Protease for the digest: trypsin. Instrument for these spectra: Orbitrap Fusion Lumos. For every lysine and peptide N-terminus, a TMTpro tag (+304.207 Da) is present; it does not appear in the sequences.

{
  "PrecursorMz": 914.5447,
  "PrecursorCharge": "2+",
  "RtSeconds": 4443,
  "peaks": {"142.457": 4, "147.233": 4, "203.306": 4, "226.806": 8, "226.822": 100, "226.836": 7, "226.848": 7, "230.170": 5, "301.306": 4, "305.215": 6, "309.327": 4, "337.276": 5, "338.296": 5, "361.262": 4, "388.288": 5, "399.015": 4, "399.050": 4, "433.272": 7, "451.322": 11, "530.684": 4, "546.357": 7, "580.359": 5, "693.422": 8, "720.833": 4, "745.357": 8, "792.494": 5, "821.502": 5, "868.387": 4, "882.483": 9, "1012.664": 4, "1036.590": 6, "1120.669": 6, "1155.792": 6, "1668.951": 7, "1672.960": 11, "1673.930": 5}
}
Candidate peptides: {"QLFVNTLQEK": 0.99}
Elemental formula: C71[13C]14H140N16[15N]4O23
Theoretical neutral mass: 1827.0751 Da
Precursor mass error: -0.2 ppm
Backbone bonds with an ion: 8 of 9
Neutral mass: 1827.075 Da
Residues the ladder does not order: N5-T6
Fragment assignments:
| m/z | ion |
|---|---|
| 305.215 | whole tag |
| 433.272 | b1 |
| 451.322 | y1 |
| 546.357 | b2 |
| 580.359 | y2 |
| 693.422 | b3 |
| 792.494 | b4 |
| 821.502 | y4 |
| 1036.590 | y6 |
| 1120.669 | b7 |